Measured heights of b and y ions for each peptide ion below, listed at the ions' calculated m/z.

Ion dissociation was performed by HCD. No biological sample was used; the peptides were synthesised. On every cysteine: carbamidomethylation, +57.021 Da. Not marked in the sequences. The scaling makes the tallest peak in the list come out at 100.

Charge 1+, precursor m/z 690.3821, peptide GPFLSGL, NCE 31
(132.102,3)(y1+) (155.081,32)(b2+) (189.123,5)(y2+) (276.155,6)(y3+) (302.150,100)(b3+) (389.239,7)(y4+)
(415.234,15)(b4+) (502.266,13)(b5+) (559.287,6)(b6+) (633.361,2)(y6+)

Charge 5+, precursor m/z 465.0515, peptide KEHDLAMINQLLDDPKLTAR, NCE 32
(175.119,6)(y1+) (246.156,2)(y2+) (255.619,2)(b4++) (294.695,5)(y5++) (312.161,4)(b5++) (343.221,100)(y6++)
(347.204,13)(y3+) (347.680,20)(b6++) (351.511,1)(b9+++) (395.204,2)(b3+) (400.735,8)(y7++) (413.200,34)(b7++)
(458.248,20)(y8++) (460.288,36)(y4+) (469.742,16)(b8++) (510.231,5)(b4+) (514.790,56)(y9++) (526.763,10)(b9++)
(571.332,14)(y10++) (588.383,14)(y5+) (590.793,8)(b10++) (623.315,3)(b5+) (685.436,22)(y6+) (694.352,12)(b6+)
(800.462,3)(y7+) (825.392,16)(b7+) (915.489,5)(y8+) (938.476,4)(b8+) (1028.573,1)(y9+) (1052.519,2)(b9+)

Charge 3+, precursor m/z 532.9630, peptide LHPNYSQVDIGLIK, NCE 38
(147.113,44)(y1+) (187.144,1)(y3++) (251.150,100)(b2+) (260.197,47)(y2+) (313.158,3)(b5++) (348.203,1)(b3+)
(356.674,5)(b6++) (373.281,10)(y3+) (430.302,57)(y4+) (543.386,47)(y5+) (625.309,34)(b5+) (658.413,68)(y6+)
(712.341,12)(b6+) (757.482,38)(y7+) (840.400,13)(b7+) (885.540,7)(y8+) (972.572,2)(y9+) (1054.495,2)(b9+)

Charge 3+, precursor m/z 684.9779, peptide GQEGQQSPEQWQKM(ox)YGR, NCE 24
(175.119,1)(y1+) (186.087,67)(b2+) (232.140,2)(y2+) (315.130,23)(b3+) (335.671,2)(y5++) (372.151,4)(b4+)
(395.204,2)(y3+) (399.700,1)(y6++) (492.740,4)(y7++) (500.210,7)(b5+) (542.239,3)(y4+) (556.769,6)(y8++)
(621.290,3)(y9++) (628.269,7)(b6+) (669.817,63)(y10++) (713.333,81)(y11++) (715.301,3)(b7+) (777.362,50)(y12++)
(798.393,3)(y6+) (841.391,17)(y13++) (869.902,92)(y14++) (934.423,100)(y15++) (984.472,2)(y7+) (1338.626,3)(y10+)

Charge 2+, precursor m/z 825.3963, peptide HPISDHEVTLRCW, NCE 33
(205.097,2)(y1+) (235.119,90)(b2+) (348.203,9)(b3+) (365.128,10)(y2+) (435.235,3)(b4+) (521.229,10)(y3+)
(550.262,14)(b5+) (550.769,10)(y8++) (608.282,4)(y9++) (634.313,16)(y4+) (643.336,3)(b11++) (651.798,20)(y10++)
(687.321,2)(b6+) (708.340,16)(y11++) (723.351,32)(b12++) (735.361,23)(y5+) (756.867,100)(y12++) (834.429,28)(y6+)
(915.432,3)(b8+) (963.472,25)(y7+) (1100.531,61)(y8+) (1215.557,12)(y9+) (1302.590,55)(y10+) (1415.674,27)(y11+)
(1512.726,24)(y12+)

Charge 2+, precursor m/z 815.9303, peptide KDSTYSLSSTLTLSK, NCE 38
(147.113,47)(y1+) (234.145,100)(y2+) (244.129,39)(b2+) (331.161,14)(b3+) (347.229,33)(y3+) (432.209,5)(b4+)
(448.277,36)(y4+) (561.361,13)(y5+) (595.272,9)(b5+) (642.820,4)(b12++) (662.408,8)(y6+) (682.304,13)(b6+)
(749.440,12)(y7+) (795.388,16)(b7+) (836.472,21)(y8+) (882.420,5)(b8+) (949.556,8)(y9+) (969.452,4)(b9+)
(1036.589,14)(y10+) (1070.500,9)(b10+) (1183.584,5)(b11+) (1199.652,7)(y11+)

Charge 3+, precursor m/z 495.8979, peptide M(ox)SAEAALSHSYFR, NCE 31
(175.119,19)(y1+) (235.075,37)(b2+) (306.112,5)(b3+) (322.187,16)(y2+) (355.174,28)(y5++) (398.690,27)(y6++)
(455.233,34)(y7++) (485.251,17)(y3+) (490.751,59)(y8++) (526.270,100)(y9++) (572.283,70)(y4+) (590.791,44)(y10++)
(626.309,42)(y11++) (669.826,24)(y12++) (709.342,45)(y5+) (796.374,80)(y6+) (909.458,38)(y7+) (980.495,22)(y8+)
(1051.532,11)(y9+)

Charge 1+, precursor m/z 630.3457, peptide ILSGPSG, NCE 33
(163.071,4)(y2+) (227.175,13)(b2+) (260.124,100)(y3+) (314.207,2)(b3+) (317.146,31)(y4+) (371.229,2)(b4+)
(404.178,29)(y5+) (517.262,7)(y6+)